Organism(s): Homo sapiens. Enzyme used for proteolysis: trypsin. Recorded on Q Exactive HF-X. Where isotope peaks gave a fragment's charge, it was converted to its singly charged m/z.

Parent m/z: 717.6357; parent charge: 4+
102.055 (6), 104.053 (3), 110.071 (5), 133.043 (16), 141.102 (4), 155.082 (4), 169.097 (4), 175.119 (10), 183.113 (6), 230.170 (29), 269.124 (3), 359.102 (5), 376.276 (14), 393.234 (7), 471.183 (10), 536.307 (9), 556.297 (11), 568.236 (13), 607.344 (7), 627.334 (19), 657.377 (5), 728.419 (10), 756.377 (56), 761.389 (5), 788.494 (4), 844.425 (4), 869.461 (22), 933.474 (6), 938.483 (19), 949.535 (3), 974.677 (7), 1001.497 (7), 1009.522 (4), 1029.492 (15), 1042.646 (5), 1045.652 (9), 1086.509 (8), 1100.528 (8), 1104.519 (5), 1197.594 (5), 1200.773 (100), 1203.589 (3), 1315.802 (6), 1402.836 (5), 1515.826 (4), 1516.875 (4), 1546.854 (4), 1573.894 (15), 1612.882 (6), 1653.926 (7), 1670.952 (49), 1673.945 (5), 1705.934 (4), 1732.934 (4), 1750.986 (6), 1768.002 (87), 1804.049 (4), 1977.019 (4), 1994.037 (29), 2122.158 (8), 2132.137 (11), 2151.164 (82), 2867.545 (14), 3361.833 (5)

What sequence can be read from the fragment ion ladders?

For precursor m/z 717.6357 and charge 4+: neutral mass 2866.514 Da.

For the y series, read from the C-terminus and start from water plus a proton (19.018):
y1 376.276: +357.258 = K(+229.16)
y? 974.677: +598.401 = a gap of unknown composition
y? 1200.773: +226.096 = possibly E + P
y? 1315.802: +115.029 = D
y? 1402.836: +87.034 = S
y? 1516.875: +114.039 = N
y? 1573.894: +57.019 = G
y? 1670.952: +97.058 = P
y? 1768.002: +97.050 = P
MH+ - last y ion: 1099.52 = a gap of unknown composition

b ions, from the N-terminus, starting at a proton (1.007):
b1 393.234: +392.227 = Y with the terminal +229.16
b2 556.297: +163.063 = Y
b3 627.334: +71.037 = A
b4 756.377: +129.043 = E
b5 869.461: +113.084 = L/I
b6 1029.492: +160.031 = C(+57.02)
b7 1100.528: +71.036 = A

Putting the steps together: [+229.1629]-YYAELC[+57.0215]APPGNSD<gap 226.096><gap 598.401>K[+229.1629]. This is not a full sequence. Read L as L or I.

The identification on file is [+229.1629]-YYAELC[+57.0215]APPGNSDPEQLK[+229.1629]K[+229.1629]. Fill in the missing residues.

226.096 Da is PE, whose residues add up to 226.095.
598.401 Da is QLK[+229.1629], whose residues add up to 598.401.
The peptide's calculated mass is 2866.514 Da.

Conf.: 99%
Identified fragments: y1 +K[+229.1629] = 376.276 | y4 +QLK[+229.1629] = 974.677 | y6 +PE = 1200.773 | y7 +D = 1315.802 | y8 +S = 1402.836 | y9 +N = 1516.875 | y10 +G = 1573.894 | y11 +P = 1670.952 | y12 +P = 1768.002 | b1 +[+229.1629]-Y = 393.234 | b2 +Y = 556.297 | b3 +A = 627.334 | b4 +E = 756.377 | b5 +L = 869.461 | b6 +C[+57.0215] = 1029.492 | b7 +A = 1100.528 | y11-NH3 = 1653.926 | y12-NH3 = 1750.986 | a6 = 1001.497 | internal AP-CO = 141.102 | internal PG = 155.082 | internal AP = 169.097 | internal PGN = 269.124 | internal PGNSD = 471.183 | internal PPGNSD = 568.236 | imm. E = 102.055 | imm. C(cam) = 133.043 | whole tag = 230.170